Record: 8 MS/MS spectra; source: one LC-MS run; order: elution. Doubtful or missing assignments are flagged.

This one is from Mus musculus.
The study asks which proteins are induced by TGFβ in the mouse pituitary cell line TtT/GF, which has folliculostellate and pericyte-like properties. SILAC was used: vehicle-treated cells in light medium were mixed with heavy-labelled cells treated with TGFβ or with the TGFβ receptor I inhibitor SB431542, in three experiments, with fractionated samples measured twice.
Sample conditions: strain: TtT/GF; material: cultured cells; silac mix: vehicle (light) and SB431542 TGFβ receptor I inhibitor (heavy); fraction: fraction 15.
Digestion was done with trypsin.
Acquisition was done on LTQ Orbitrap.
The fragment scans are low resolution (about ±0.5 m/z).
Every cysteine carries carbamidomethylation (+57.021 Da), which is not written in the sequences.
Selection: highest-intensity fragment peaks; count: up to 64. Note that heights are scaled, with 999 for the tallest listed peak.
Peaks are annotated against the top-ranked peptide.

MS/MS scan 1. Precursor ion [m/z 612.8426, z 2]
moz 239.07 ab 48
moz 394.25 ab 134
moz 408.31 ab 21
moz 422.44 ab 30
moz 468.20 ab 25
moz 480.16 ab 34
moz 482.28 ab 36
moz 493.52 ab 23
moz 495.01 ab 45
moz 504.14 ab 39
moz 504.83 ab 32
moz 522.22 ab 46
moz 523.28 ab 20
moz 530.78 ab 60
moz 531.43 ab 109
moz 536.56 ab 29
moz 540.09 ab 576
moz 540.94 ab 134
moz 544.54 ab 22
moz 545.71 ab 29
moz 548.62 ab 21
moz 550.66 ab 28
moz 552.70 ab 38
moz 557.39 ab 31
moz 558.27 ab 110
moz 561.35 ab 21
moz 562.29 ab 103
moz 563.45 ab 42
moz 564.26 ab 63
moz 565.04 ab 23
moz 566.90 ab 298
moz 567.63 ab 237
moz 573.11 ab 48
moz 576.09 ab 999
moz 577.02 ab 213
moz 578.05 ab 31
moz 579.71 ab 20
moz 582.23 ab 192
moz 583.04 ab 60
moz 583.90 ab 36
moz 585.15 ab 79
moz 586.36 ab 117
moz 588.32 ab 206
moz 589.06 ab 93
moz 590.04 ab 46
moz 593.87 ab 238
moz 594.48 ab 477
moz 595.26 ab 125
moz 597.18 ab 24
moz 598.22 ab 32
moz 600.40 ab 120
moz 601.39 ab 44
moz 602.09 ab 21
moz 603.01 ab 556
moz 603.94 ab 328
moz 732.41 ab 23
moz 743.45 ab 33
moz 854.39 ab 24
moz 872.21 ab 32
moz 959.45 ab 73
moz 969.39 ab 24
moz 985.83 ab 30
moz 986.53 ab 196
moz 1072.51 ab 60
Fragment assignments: 422.44 is y4+ | 743.45 is y7+ | 986.53 is y9+ | 562.29 is y10++ | 239.07 is b2+ | 482.28 is b4+ | 732.41 is b6+ | 959.45 is b9+ | 1072.51 is b10+
Top candidate: THNEHLAGVLK(+6.02) [0.90]
Monoisotopic mass: 1223.6718 Da
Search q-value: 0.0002

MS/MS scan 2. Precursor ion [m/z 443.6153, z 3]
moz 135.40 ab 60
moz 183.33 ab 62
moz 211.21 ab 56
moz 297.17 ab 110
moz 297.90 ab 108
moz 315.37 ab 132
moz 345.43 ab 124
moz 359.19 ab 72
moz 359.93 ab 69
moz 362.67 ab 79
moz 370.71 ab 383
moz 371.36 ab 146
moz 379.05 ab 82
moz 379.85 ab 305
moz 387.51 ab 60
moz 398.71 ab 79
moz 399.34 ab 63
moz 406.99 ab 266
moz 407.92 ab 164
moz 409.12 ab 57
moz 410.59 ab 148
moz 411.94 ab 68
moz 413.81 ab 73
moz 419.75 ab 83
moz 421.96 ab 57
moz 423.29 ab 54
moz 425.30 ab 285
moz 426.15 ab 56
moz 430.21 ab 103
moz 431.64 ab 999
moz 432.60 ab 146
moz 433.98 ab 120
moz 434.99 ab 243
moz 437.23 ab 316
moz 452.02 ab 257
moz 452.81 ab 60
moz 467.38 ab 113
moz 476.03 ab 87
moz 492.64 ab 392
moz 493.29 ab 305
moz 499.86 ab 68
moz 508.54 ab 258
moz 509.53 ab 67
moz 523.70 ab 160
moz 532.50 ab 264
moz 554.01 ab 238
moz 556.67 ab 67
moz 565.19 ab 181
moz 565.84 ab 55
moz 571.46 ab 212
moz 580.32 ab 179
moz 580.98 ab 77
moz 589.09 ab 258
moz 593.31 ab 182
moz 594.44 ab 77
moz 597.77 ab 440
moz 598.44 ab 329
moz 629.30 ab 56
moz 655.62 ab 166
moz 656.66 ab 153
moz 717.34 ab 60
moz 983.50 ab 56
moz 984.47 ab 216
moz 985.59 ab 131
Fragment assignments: 492.64 is y4+ | 315.37 is y5++ | 379.85 is y6++ | 984.47 is y8+ | 493.29 is y8++ | 597.77 is y10++ | 345.43 is b3+ | 571.46 is b5+ | 476.03 is b8++ | 532.50 is b9++ | 425.30 is b4-NH3+ | 410.59 is b7-H2O++ | 589.09 is b10++ or y10-H2O++ | 426.15 is b4-NH3+ isotope | 985.59 is y8+ isotope
Top candidate: K(+6.02)PIPEEHLILK(+6.02) [0.99]
Monoisotopic mass: 1327.8266 Da
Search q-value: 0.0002

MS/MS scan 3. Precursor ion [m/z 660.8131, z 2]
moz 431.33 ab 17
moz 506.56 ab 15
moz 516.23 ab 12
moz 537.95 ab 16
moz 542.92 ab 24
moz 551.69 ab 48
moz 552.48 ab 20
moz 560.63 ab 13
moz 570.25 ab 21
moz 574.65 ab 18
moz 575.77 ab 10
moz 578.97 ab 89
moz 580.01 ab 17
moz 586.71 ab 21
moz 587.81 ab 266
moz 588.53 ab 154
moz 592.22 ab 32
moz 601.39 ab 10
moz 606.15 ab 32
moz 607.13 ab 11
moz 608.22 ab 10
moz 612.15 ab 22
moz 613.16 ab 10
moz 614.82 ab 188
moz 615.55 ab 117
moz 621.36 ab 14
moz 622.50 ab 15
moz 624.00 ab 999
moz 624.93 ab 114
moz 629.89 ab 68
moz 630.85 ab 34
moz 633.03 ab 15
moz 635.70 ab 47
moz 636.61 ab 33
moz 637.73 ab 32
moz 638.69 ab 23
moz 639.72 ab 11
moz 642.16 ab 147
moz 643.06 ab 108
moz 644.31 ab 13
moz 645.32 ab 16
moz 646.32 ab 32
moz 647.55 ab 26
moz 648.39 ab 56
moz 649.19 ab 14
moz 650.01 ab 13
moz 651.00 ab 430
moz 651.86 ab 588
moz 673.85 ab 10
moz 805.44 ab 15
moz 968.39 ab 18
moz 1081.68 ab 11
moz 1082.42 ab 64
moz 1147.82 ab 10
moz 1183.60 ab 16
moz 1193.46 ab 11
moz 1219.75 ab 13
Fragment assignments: 1082.42 is y8+ | 592.22 is y9++ | 612.15 is b5-H2O+ | 651.86 is p-H2O++
Top candidate: HTNYNMEHIR(+6.02) [0.95]
Monoisotopic mass: 1319.6136 Da
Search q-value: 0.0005

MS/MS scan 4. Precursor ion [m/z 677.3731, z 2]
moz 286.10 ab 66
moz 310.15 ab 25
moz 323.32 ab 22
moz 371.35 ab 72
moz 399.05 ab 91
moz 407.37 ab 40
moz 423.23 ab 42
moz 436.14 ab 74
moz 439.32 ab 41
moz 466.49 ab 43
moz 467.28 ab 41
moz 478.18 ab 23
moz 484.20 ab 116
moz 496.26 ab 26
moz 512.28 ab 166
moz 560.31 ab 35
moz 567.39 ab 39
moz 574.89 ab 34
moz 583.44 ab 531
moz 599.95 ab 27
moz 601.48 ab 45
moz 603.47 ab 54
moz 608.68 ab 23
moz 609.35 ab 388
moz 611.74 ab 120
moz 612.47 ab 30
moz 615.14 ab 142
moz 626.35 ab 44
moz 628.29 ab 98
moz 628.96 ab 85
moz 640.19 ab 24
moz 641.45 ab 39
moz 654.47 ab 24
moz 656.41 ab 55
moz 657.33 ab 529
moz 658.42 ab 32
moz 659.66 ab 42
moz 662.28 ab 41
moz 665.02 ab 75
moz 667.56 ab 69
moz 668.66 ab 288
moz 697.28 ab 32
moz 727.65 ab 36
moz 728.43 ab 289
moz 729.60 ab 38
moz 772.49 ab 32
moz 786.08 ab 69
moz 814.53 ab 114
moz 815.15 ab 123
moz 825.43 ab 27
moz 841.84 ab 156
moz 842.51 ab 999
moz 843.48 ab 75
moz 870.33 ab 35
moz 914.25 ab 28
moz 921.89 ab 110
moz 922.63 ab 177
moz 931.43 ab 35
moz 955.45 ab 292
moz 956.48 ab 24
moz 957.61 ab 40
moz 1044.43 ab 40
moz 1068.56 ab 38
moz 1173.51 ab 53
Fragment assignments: 310.15 is y2+ | 423.23 is y3+ | 560.31 is y4+ | 657.33 is y5+ | 728.43 is y6+ | 842.51 is y7+ | 955.45 is y8+ | 1068.56 is y9+ | 583.44 is y10++ | 611.74 is y11++ | 286.10 is b3+ | 399.05 is b4+ | 512.28 is b5+ | 626.35 is b6+ | 697.28 is b7+ | 931.43 is b9+ | 1044.43 is b10+ | 1173.51 is b11+ | 825.43 is y7-NH3+ | 609.35 is b6-NH3+ | 484.20 is a5+ | 668.66 is p-H2O++ | 658.42 is y5+ isotope | 729.60 is y6+ isotope | 843.48 is y7+ isotope | 956.48 is y8+ isotope
Top candidate: MGPLINAPHLER(+6.02) [0.99]
Monoisotopic mass: 1352.7330 Da
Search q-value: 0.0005

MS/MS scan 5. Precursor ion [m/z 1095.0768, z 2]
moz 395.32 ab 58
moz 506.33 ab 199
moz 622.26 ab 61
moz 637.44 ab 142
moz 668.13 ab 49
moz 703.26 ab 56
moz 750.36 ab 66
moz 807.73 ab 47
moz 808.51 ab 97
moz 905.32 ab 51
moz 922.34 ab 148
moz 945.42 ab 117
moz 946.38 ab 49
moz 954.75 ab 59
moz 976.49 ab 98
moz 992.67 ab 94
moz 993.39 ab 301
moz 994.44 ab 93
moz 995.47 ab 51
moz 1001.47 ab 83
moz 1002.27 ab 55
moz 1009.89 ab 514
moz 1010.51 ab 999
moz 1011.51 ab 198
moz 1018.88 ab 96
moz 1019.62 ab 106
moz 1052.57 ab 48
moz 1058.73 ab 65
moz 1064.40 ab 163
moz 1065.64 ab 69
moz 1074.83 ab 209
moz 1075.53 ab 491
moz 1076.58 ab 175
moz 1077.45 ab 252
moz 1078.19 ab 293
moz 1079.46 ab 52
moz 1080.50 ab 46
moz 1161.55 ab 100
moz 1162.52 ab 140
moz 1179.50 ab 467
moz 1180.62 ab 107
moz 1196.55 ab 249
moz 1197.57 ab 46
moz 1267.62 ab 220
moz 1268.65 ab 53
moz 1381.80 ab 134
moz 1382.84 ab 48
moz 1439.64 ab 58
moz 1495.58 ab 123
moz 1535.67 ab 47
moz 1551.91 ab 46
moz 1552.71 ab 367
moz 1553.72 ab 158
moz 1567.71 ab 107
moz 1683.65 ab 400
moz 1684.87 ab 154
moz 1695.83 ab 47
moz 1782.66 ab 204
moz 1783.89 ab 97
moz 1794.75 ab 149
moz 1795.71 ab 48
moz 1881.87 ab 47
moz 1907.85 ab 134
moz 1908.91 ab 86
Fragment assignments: 395.32 is y3+ | 622.26 is y5+ | 750.36 is y6+ | 1010.51 is y8+ | 1196.55 is y10+ | 1267.62 is y11+ | 1381.80 is y12+ | 1495.58 is y13+ | 1552.71 is y14+ | 1683.65 is y15+ | 1881.87 is y17+ | 1009.89 is y18++ | 506.33 is b5+ | 637.44 is b6+ | 808.51 is b8+ | 922.34 is b9+ | 993.39 is b10+ | 1179.50 is b12+ | 1439.64 is b14+ | 1567.71 is b15+ | 1695.83 is b16+ | 1794.75 is b17+ | 1907.85 is b18+ | 1018.88 is b19++ | 1079.46 is y9-H2O+ | 1535.67 is y14-NH3+ | 905.32 is b9-NH3+ | 1075.53 is b11-NH3+ | 1161.55 is b12-H2O+ | 1162.52 is b12-NH3+ | 994.44 is b10+ isotope | 1011.51 is y8+ isotope | 1076.58 is b11-NH3+ isotope | 1180.62 is b12+ isotope | 1197.57 is y10+ isotope | 1268.65 is y11+ isotope | 1382.84 is y12+ isotope | 1553.72 is y14+ isotope | 1795.71 is b17+ isotope | 1908.91 is b18+ isotope
Top candidate: LGHVVMGNNAVSPYQQVIEK(+6.02) [0.99]
Monoisotopic mass: 2188.1406 Da
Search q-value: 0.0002

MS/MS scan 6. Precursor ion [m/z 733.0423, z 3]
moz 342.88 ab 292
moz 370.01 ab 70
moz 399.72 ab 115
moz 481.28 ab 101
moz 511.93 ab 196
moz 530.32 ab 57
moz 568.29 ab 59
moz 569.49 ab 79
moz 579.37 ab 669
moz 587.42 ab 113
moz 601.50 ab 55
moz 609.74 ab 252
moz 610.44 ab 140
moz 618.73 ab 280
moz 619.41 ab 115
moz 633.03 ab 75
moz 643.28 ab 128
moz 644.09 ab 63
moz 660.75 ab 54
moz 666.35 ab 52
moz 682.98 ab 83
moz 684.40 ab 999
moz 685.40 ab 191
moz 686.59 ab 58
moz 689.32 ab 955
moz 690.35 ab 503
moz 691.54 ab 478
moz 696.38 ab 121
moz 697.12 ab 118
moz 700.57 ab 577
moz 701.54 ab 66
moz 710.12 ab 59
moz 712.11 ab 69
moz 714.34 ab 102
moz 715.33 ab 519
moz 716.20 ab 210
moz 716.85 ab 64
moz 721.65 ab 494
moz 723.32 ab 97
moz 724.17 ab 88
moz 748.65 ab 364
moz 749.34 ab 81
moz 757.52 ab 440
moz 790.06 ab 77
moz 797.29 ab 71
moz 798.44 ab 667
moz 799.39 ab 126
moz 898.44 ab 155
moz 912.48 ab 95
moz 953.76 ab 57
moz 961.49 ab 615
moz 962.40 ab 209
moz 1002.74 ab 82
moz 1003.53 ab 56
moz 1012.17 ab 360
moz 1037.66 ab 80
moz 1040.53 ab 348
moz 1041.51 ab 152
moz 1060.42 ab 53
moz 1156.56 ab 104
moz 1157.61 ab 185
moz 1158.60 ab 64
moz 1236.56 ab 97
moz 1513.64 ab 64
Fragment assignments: no ion series assigned
Top candidate: unknown

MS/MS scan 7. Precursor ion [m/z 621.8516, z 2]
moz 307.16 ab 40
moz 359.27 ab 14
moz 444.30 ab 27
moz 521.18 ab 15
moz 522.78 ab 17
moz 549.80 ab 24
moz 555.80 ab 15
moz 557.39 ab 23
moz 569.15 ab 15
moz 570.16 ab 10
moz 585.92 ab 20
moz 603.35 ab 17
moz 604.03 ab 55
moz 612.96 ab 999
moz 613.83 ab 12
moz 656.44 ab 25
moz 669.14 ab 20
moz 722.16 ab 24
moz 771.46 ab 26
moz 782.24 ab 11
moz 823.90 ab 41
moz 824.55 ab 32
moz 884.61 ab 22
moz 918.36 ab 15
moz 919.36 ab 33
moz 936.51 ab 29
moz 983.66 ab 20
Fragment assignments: 307.16 is y3+ | 557.39 is y5+ | 656.44 is y6+ | 884.61 is y8+ | 983.66 is y9+ | 936.51 is b8+ | 919.36 is b8-NH3+ | 612.96 is p-H2O++
Top candidate: QMVIDVLHPGK(+6.02) [0.99]
Monoisotopic mass: 1241.6898 Da
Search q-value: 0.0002

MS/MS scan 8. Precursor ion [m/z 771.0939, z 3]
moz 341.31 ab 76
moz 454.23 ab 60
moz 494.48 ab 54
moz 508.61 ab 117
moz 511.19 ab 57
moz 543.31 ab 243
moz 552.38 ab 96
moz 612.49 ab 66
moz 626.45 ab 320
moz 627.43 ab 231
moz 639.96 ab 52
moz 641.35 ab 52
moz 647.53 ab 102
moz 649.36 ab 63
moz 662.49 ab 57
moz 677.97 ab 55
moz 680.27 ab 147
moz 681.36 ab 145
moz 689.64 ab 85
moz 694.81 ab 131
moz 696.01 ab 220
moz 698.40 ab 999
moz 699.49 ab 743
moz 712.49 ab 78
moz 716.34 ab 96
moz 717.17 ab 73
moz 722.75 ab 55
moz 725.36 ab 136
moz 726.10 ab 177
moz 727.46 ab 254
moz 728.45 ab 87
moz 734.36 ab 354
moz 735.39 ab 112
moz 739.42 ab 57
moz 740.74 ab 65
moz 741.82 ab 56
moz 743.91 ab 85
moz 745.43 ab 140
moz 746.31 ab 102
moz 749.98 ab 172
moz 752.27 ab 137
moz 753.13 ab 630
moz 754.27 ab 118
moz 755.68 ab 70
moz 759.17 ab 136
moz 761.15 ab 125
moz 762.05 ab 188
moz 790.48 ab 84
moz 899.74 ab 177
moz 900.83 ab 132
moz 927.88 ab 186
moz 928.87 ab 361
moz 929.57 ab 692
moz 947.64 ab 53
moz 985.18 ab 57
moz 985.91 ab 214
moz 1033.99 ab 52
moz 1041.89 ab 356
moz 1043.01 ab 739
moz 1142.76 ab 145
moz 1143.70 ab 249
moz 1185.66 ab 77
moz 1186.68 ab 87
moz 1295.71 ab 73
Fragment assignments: 790.48 is y7+ | 552.38 is y10++ | 734.36 is y14++ | 929.57 is y18++ | 985.91 is y19++ | 1043.01 is y20++ | 696.01 is y20+++ | 341.31 is b3+ | 454.23 is b4+ | 511.19 is b5+ | 1295.71 is b13+ | 725.36 is y14-H2O++
Top candidate: IINLGPVHPGPLSPEPQPMGVR(+6.02) [0.90]
Monoisotopic mass: 2310.2614 Da
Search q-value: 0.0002